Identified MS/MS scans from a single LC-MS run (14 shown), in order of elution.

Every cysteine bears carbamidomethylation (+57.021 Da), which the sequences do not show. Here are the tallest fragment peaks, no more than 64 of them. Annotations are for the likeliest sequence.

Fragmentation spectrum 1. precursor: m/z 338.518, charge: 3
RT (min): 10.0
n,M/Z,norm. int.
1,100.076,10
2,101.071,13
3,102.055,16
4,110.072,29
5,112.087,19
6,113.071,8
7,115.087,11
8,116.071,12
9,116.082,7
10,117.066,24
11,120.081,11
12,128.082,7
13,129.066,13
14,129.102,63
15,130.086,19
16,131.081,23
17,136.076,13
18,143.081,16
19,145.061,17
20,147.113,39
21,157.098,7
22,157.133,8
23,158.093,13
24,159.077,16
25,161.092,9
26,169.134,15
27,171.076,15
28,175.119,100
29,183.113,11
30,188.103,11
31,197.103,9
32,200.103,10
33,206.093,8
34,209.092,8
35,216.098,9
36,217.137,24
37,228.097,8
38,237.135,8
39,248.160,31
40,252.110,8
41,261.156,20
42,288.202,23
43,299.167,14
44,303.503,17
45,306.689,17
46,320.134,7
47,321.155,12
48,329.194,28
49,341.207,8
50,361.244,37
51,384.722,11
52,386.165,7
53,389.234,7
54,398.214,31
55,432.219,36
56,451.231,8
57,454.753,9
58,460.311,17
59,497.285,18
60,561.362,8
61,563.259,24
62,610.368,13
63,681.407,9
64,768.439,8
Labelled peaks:
y1-H2O 129.102
y1 147.113
y3 398.214
H immonium 110.072
a2 117.066
y2²⁺ 131.081
y2 261.156
y1-NH3 130.086
y4 497.285
b2 145.061
y5 610.368
y7²⁺ 384.722
y6 681.407
y9-H2O²⁺ 454.753
y6²⁺ 341.207
b3-H2O 228.097
y7 768.439
b5-H2O 386.165
Candidate: SGTSALVHNK
Reliability: 99%
Bonds covered: 8 of 9
Precursor neutral mass: 1012.532 Da

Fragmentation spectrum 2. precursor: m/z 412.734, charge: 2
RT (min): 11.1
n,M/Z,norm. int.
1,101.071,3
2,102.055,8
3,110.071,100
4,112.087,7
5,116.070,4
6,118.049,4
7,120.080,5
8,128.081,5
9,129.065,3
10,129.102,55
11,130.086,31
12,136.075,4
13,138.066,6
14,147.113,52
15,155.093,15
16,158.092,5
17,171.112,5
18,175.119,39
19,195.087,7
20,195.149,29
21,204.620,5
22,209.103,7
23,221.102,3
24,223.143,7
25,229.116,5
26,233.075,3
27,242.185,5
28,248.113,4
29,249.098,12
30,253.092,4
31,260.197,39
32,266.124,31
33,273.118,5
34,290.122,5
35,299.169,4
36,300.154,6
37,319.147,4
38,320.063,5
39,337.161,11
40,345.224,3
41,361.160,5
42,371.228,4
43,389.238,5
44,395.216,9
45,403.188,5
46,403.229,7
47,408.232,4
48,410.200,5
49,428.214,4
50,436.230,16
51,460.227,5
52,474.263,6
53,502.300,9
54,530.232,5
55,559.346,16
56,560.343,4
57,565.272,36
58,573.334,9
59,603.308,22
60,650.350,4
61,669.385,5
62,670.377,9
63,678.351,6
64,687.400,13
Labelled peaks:
H immonium 110.071
y1-H2O 129.102
y1 147.113
y2 260.197
b5 565.272
y1-NH3 130.086
b2 266.124
b4 436.230
y5 559.346
y6 687.400
b2-NH3 249.098
b3 337.161
y6-NH3 670.377
E immonium 102.055
int(AVE) 300.154
b6 678.351
int(VE) 229.116
y3 389.238
int(AV) 171.112
y2-H2O 242.185
y3-H2O 371.228
b3-H2O 319.147
int(QAV) 299.169
b2-H2O 248.113
a4 408.232
int(QAVE) 428.214
Q immonium 101.071
Candidate: HQAVELK
Reliability: 99%
Bonds covered: 6 of 6
Precursor neutral mass: 823.453 Da

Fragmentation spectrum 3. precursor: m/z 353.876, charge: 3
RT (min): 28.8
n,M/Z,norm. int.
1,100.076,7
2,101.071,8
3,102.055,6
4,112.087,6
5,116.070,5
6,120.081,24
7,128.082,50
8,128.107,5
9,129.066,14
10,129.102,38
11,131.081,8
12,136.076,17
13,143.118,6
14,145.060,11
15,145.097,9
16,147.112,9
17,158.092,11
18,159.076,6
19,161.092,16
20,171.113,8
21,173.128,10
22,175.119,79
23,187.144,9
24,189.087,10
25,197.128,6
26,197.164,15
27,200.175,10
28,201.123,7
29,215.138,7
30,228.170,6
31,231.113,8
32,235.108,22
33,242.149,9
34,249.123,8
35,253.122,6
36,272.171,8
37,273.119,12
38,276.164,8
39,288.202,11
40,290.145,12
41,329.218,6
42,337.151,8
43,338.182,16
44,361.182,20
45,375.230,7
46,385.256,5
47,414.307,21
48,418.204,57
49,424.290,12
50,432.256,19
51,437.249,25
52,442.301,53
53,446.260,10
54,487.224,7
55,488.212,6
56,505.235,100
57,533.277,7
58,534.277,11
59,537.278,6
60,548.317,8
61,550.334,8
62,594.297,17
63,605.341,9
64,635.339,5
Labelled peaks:
y5 505.235
y1 175.119
y4 418.204
b4 442.301
a4 414.307
y3 361.182
int(GA) 129.066
y2 290.145
b4-H2O 424.290
y2-NH3 273.119
y1-NH3 158.092
int(SG) 145.060
int(VT-CO) 173.128
a2 200.175
int(TI-CO) 187.144
int(GA-CO) 101.071
int(TI) 215.138
int(VT) 201.123
y5-H2O 487.224
y5²⁺ 253.122
int(TI-H2O) 197.128
y5-NH3 488.212
R-NH3 immonium 112.087
b3 329.218
b2 228.170
Candidate: KVTIISGADR
Reliability: 99%
Bonds covered: 8 of 9
Precursor neutral mass: 1058.606 Da

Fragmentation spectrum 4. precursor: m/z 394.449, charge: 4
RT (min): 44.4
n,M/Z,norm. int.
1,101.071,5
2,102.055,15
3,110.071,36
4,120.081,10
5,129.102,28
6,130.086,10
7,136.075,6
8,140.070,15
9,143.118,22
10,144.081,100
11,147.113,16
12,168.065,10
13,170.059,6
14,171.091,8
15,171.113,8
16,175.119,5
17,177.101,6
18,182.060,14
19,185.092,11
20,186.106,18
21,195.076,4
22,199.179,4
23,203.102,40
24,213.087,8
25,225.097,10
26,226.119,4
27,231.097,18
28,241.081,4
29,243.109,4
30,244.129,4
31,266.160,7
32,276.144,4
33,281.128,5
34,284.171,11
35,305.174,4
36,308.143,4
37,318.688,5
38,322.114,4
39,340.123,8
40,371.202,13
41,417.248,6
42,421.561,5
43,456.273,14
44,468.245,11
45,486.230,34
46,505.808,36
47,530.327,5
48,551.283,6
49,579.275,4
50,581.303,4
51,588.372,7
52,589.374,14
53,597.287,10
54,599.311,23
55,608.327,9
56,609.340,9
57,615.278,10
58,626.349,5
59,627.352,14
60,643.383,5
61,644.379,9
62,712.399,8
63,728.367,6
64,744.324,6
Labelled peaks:
a2 203.102
H immonium 110.071
y4 486.230
y1-H2O 129.102
y5 599.311
b2 231.097
y3²⁺ 186.106
y1 147.113
E immonium 102.055
y3 371.202
y2 284.171
y1-NH3 130.086
y10²⁺ 608.327
b2-H2O 213.087
y6 712.399
int(DSH) 340.123
y2-H2O 266.160
y3-H2O²⁺ 177.101
y12-H2O²⁺ 728.367
int(DSH-H2O) 322.114
y5-H2O 581.303
Candidate: TEEDKIM(+15.99)LLDSHK
Reliability: 99%
Bonds covered: 8 of 12
Precursor neutral mass: 1573.767 Da

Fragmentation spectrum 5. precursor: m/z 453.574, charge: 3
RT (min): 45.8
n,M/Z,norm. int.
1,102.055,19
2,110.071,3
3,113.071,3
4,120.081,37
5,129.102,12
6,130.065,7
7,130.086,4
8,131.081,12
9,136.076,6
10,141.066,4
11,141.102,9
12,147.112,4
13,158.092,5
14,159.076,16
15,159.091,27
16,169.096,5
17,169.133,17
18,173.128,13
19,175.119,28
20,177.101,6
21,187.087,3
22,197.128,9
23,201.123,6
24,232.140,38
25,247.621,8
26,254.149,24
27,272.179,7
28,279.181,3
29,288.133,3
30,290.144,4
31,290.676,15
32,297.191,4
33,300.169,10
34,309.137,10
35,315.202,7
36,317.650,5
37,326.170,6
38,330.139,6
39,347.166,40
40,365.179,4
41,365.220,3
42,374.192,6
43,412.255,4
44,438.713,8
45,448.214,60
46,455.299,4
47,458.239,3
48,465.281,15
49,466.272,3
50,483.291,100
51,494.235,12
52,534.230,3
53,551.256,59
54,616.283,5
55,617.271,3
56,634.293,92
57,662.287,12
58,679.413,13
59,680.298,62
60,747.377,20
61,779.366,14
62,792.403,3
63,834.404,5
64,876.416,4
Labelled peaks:
b5 483.291
y6 680.298
y5 551.256
y3 347.166
F immonium 120.081
y1 175.119
E immonium 102.055
int(VP-CO) 169.133
b5-H2O 465.281
b6²⁺ 290.676
y7 779.366
b7 679.413
y6-H2O 662.287
y4 494.235
int(PA-CO) 141.102
int(VP) 197.128
y4²⁺ 247.621
y8²⁺ 438.713
b3 315.202
int(PVE) 326.170
y3-NH3 330.139
int(PA) 169.096
y1-NH3 158.092
b4 412.255
y2 290.144
y8 876.416
a5 455.299
b3-H2O 297.191
y5-NH3 534.230
int(VPAP) 365.220
Candidate: KSVPAPVEGFGDR
Reliability: 99%
Bonds covered: 10 of 12
Precursor neutral mass: 1357.700 Da

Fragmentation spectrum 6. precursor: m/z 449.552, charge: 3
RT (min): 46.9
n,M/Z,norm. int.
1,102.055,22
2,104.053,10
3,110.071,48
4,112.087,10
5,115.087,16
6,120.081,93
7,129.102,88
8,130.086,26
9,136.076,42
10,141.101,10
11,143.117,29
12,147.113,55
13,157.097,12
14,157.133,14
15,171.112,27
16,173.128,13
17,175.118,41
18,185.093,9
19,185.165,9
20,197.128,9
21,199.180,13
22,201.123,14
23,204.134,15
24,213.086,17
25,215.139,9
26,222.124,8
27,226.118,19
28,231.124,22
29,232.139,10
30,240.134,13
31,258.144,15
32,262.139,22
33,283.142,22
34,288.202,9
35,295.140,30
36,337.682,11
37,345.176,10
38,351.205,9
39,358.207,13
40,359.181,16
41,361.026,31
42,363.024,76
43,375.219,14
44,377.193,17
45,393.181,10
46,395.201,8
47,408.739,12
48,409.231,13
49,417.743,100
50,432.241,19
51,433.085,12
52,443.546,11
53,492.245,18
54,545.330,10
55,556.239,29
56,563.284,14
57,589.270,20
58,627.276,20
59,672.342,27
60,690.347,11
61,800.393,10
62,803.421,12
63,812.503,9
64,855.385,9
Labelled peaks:
F immonium 120.081
y1-H2O 129.102
y1 147.113
H immonium 110.071
b5-H2O²⁺ 295.140
y4 556.239
y1-NH3 130.086
a1 102.055
y2 262.139
b5-H2O 589.270
y5 627.276
y4-CH4SO 492.245
b3-H2O 377.193
b2 258.144
b2-H2O 240.134
precursor-H2O³⁺ 443.546
M immonium 104.053
y3-CH4SO 345.176
y7 855.385
b3 395.201
Candidate: EKHPDLAFM(+15.99)DK
Reliability: 99%
Bonds covered: 7 of 10
Precursor neutral mass: 1345.634 Da

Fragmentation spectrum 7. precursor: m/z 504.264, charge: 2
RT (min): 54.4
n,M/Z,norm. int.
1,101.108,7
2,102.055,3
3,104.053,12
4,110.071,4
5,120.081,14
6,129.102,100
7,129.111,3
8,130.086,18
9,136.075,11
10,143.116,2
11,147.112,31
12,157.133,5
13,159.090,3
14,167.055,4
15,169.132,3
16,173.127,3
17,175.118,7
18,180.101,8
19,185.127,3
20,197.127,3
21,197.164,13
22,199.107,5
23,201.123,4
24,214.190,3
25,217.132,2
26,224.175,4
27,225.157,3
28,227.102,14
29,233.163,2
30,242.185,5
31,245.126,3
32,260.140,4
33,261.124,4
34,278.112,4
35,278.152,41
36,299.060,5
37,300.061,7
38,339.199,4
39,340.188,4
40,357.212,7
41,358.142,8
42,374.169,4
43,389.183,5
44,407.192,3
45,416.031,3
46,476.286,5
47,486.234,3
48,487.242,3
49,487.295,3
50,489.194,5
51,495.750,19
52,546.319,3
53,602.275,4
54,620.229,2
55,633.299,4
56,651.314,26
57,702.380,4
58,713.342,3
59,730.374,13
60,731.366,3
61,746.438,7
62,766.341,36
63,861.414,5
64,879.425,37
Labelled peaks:
y1-H2O 129.102
y2 278.152
y7 879.425
y6 766.341
y1 147.112
y5 651.314
precursor-NH3²⁺ 495.750
y1-NH3 130.086
int(PE) 227.102
F immonium 120.081
b6 730.374
M immonium 104.053
int(PEM) 358.142
a1 101.108
b3 357.212
int(DFPE) 489.194
y3-H2O 389.183
int(PE-CO) 199.107
b7 861.414
b2 242.185
b2-H2O 224.175
y2-NH3 261.124
b3-NH3 340.188
a6 702.380
int(FPE) 374.169
y2-H2O 260.140
b3-H2O 339.199
y5-H2O 633.299
y4-H2O 486.234
b6-NH3 713.342
b2-NH3 225.157
E immonium 102.055
y3 407.192
int(FP) 245.126
a2 214.190
int(FP-CO) 217.132
Candidate: KLDFPEMK
Reliability: 99%
Bonds covered: 6 of 7
Precursor neutral mass: 1006.513 Da

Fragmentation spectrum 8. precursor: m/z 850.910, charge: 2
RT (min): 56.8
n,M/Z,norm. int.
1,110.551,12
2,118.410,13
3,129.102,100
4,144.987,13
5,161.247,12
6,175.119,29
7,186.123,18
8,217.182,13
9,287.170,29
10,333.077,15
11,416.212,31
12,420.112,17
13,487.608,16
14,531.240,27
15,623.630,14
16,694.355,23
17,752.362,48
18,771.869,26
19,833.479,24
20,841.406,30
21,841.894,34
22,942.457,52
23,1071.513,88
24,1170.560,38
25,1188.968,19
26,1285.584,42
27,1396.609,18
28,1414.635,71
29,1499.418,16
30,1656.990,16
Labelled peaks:
y8 1071.513
y11 1414.635
y7 942.457
y10 1285.584
y9 1170.560
precursor-H2O²⁺ 841.894
b4 416.212
y6 841.406
b3 287.170
y1 175.119
b5 531.240
y12²⁺ 771.869
y5 694.355
y11-H2O 1396.609
int(GK) 186.123
Candidate: TGKEDVETFYEVQR
Reliability: 99%
Bonds covered: 9 of 13
Precursor neutral mass: 1699.805 Da

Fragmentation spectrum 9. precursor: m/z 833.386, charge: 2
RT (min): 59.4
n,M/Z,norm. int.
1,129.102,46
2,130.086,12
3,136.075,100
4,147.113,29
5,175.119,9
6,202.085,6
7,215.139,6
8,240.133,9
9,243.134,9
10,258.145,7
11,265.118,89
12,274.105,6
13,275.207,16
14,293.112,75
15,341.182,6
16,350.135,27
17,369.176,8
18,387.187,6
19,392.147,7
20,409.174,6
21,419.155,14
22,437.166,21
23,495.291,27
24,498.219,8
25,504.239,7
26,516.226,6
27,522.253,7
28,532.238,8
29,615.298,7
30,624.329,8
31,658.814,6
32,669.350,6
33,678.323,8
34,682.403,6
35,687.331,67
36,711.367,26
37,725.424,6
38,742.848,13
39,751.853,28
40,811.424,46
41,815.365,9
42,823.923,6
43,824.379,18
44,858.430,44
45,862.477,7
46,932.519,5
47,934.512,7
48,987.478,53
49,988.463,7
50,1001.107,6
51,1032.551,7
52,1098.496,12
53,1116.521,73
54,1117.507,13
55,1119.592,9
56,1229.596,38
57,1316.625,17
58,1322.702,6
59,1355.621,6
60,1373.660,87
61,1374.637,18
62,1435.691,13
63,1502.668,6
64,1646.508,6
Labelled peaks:
Y immonium 136.075
a2 265.118
y12 1373.660
b2 293.112
y9 1116.521
y12²⁺ 687.331
y8 987.478
y1-H2O 129.102
y7 858.430
y10 1229.596
y1 147.113
y13²⁺ 751.853
b3 350.135
y4 495.291
y6 711.367
b4 437.166
precursor-H2O²⁺ 824.379
y11 1316.625
y2 275.207
b4-H2O 419.155
y13-H2O²⁺ 742.848
y1-NH3 130.086
y9-H2O 1098.496
int(GSL-H2O) 240.133
int(LE) 243.134
y12-H2O²⁺ 678.323
y5 624.329
b5-H2O 532.238
y10²⁺ 615.298
int(GSL) 258.145
y12-H2O 1355.621
int(EGSL) 387.187
int(LE-CO) 215.139
y11²⁺ 658.814
int(EGS) 274.105
Candidate: YEGSLEEFSEGYKK
Reliability: 99%
Bonds covered: 12 of 13
Precursor neutral mass: 1664.757 Da

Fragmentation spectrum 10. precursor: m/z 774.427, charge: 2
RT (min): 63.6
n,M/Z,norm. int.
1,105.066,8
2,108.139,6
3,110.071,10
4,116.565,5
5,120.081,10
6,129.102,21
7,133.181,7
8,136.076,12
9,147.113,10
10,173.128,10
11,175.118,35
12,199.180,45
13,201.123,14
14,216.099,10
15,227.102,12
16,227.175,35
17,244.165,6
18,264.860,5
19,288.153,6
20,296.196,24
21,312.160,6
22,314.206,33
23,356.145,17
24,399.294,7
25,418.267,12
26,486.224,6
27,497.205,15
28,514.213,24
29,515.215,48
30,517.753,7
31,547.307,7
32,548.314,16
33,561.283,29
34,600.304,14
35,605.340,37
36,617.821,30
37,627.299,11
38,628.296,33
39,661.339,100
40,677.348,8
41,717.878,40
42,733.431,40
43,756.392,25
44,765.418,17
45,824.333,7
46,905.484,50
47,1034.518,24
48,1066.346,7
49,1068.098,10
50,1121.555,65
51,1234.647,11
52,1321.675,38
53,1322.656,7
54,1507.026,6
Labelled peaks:
y12²⁺ 661.339
y10 1121.555
y8 905.484
a2 199.180
y6 733.431
y13²⁺ 717.878
y12 1321.675
y5 605.340
y1 175.118
b2 227.175
b3 314.206
y11²⁺ 617.821
y10²⁺ 561.283
b3-H2O 296.196
y9 1034.518
precursor-H2O²⁺ 765.418
int(LS) 201.123
Y immonium 136.076
y11 1234.647
int(LS-CO) 173.128
int(SLS) 288.153
Candidate: LLSLSEGDKPYAVR
Reliability: 99%
Bonds covered: 9 of 13
Precursor neutral mass: 1546.839 Da

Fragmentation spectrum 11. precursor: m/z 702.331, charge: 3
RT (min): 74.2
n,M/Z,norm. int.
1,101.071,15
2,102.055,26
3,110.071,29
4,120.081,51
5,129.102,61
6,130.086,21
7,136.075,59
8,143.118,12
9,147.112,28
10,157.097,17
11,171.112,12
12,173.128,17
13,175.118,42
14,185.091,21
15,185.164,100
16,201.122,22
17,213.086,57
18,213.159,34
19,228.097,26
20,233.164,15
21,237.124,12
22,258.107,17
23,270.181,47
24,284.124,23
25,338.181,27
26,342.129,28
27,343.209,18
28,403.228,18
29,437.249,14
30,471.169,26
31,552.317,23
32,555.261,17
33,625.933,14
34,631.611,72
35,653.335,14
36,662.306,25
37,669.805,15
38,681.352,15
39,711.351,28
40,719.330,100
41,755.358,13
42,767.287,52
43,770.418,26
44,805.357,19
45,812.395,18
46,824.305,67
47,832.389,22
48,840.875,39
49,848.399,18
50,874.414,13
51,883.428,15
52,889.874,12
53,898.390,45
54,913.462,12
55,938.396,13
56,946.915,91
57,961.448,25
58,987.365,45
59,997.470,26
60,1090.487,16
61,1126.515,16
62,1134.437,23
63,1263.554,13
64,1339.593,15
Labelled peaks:
a2 185.164
y16²⁺ 946.915
y16³⁺ 631.611
Y immonium 136.075
y15²⁺ 898.390
y1 175.118
y14²⁺ 840.875
b2 213.159
H immonium 110.071
y2 338.181
y8 997.470
E immonium 102.055
b9-H2O 961.448
int(PDA) 284.124
y4 552.317
y13²⁺ 805.357
y6 812.395
b10-H2O 1090.487
y9 1126.515
y7 883.428
y5 681.352
y16-NH3²⁺ 938.396
y15-NH3²⁺ 889.874
Candidate: VIPDAMTNHENAMETLYR
Reliability: 99%
Bonds covered: 12 of 17
Precursor neutral mass: 2103.971 Da

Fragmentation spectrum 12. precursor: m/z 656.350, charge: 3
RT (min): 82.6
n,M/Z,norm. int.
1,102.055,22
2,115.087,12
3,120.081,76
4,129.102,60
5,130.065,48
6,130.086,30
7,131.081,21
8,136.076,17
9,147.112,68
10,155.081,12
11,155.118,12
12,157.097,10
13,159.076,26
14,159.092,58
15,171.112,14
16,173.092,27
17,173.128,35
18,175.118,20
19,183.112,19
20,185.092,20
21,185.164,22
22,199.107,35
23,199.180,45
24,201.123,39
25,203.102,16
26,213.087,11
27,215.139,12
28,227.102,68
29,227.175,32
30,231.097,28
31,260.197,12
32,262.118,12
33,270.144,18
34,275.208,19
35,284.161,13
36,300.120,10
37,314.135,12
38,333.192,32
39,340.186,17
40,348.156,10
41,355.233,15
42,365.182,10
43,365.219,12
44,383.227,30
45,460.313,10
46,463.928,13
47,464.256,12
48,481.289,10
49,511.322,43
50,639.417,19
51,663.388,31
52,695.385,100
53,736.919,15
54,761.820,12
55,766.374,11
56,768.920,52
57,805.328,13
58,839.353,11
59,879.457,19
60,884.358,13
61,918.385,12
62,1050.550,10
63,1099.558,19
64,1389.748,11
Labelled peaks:
y12²⁺ 695.385
F immonium 120.081
y1 147.112
y1-H2O 129.102
y13²⁺ 768.920
b2 201.123
a2 173.128
y12-CH4SO²⁺ 663.388
y1-NH3 130.086
E immonium 102.055
b2-H2O 183.112
y13-CH4SO²⁺ 736.919
b3-H2O 284.161
y2 260.197
int(M(+15.99)LS) 348.156
y4 460.313
Candidate: LSTEFPEM(+15.99)LSIKDSLIK
Reliability: 90%
Bonds covered: 6 of 16
Precursor neutral mass: 1966.028 Da

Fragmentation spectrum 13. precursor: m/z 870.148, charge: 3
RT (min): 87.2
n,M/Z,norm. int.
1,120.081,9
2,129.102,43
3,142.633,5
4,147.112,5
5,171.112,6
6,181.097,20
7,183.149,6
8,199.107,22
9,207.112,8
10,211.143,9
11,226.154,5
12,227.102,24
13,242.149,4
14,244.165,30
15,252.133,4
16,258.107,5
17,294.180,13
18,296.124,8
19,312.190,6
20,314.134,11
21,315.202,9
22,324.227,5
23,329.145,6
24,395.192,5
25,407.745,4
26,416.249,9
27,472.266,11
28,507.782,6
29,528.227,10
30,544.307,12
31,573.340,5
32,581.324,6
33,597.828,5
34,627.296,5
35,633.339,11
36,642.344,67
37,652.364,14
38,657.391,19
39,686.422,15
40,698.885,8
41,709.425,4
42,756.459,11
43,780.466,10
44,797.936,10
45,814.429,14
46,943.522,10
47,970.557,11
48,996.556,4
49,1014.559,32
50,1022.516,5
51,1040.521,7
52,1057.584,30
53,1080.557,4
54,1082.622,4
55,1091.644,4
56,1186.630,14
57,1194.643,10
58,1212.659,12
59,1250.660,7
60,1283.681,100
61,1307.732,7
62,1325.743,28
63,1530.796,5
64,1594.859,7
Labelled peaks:
y12 1283.681
y12²⁺ 642.344
y1-H2O 129.102
b9 1014.559
y10 1057.584
y2 244.165
b12 1325.743
int(PE) 227.102
int(PT) 199.107
int(PT-H2O) 181.097
y6 657.391
b6 686.422
int(PLLQEA) 652.364
y11 1186.630
int(PTL-H2O) 294.180
y5 544.307
b11 1212.659
y9 970.557
y7 756.459
y12-H2O²⁺ 633.339
int(PES) 314.134
b8²⁺ 472.266
int(PESVD) 528.227
b11-H2O 1194.643
y15²⁺ 797.936
b8 943.522
y4 416.249
F immonium 120.081
y3 315.202
int(PL) 211.143
int(PES-H2O) 296.124
y13²⁺ 698.885
a2 207.112
y15 1594.859
b12-H2O 1307.732
int(PT-CO) 171.112
int(QEA) 329.145
int(PL-CO) 183.149
int(PLLQE) 581.324
int(PTL) 312.190
b9²⁺ 507.782
int(PESVDV) 627.296
b11-H2O²⁺ 597.828
y2-H2O 226.154
y1 147.112
int(PLL) 324.227
b5 573.340
int(QE) 258.107
b7²⁺ 407.745
int(LQ) 242.149
b9-H2O 996.556
Candidate: SFKPLLQEAPTLPESVDVLQTAPK
Reliability: 99%
Bonds covered: 17 of 23
Precursor neutral mass: 2607.422 Da

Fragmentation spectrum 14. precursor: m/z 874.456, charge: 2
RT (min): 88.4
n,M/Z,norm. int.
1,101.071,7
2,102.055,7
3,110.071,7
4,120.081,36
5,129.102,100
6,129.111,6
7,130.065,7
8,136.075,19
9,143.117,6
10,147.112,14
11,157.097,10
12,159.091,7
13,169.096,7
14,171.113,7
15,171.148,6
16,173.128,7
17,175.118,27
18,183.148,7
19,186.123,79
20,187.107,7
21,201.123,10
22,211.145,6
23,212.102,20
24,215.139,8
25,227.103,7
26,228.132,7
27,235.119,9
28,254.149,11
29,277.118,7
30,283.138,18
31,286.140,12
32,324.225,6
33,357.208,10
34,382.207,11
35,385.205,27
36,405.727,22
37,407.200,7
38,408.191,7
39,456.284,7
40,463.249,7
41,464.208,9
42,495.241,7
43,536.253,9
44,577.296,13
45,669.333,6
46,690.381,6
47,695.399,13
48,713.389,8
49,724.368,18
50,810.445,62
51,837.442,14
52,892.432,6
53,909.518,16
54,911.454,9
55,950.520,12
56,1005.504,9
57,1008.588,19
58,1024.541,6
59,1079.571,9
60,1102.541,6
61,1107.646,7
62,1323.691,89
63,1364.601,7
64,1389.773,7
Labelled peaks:
y11 1323.691
F immonium 120.081
y1 175.118
a2 212.102
y7 837.442
y5 577.296
y8 950.520
y4 464.208
y9 1079.571
b8 911.454
E immonium 102.055
b4-H2O 407.200
Q immonium 101.071
b4-NH3 408.191
b6 669.333
b9 1024.541
Candidate: (-17.03)-QQGKPFEIIFISSDR
Reliability: 99%
Bonds covered: 8 of 14
Precursor neutral mass: 1746.897 Da
Apparently also in the isolation window: VGLDVFEDEPYM(+15.99)KPGLGELPNAVVVPHIASASK, 4+, precursor 874.45. Ions: y1 147.112, b2 157.097, b4 385.205, y5 463.249, y7 713.389, y8 810.445, y9 909.518, y11 1107.646, y14 1389.773

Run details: The sample was obtained from Marchantia polymorpha. Recorded for this sample: run type: fraction series; material: thallus with rhizoids; pooled conditions: Tak-1, Tak-2, Mpfer-1, Mpmri-1; extract: strong cation exchange fractionation; fraction: SCX fraction 8. Digested with trypsin. Spectra from Q Exactive Plus, fragmentation method HCD.